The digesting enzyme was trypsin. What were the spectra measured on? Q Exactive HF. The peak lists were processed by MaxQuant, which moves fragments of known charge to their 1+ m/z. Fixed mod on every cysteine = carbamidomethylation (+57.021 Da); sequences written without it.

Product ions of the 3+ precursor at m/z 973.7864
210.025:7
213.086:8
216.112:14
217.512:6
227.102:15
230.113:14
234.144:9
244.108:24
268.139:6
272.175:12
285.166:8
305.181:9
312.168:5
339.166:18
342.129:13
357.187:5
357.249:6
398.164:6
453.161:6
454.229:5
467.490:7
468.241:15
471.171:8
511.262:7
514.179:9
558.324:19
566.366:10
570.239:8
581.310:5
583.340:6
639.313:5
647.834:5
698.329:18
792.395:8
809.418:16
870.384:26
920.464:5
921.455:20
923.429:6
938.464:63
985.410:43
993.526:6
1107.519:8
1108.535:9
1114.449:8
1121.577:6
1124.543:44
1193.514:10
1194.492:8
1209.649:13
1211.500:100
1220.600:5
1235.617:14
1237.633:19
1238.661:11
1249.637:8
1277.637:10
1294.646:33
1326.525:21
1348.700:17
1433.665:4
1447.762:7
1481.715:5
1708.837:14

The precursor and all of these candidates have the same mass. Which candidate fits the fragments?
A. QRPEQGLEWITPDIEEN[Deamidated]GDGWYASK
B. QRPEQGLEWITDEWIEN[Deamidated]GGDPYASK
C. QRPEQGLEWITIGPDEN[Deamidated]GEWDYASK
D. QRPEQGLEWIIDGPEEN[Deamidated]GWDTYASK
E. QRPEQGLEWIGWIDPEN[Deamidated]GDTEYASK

Answer: E
For the b and y ions, the match counts are 10 for A, 10 for B, 10 for C, 11 for D and 19 for E.

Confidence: confident
Peaks accounted for:
213.09,internal DP
216.11,internal GW-CO
227.10,internal PE
234.14,y2
244.11,internal GW
268.14,b2-NH3
285.17,b2
305.18,y3
342.13,internal DPE
468.24,y4
511.26,b4
514.18,internal PEN[Deamidated]GD
639.31,b5
647.83,b11²⁺
698.33,y6
792.40,b7-NH3
809.42,b7
870.38,y8
920.46,b8-H2O
938.46,b8
985.41,y9
1107.52,b9-NH3
1114.45,y10
1124.54,b9
1211.50,y11
1220.60,b10-NH3
1237.63,b10
1277.64,b11-NH3
1294.65,b11
1326.53,y12
1708.84,b14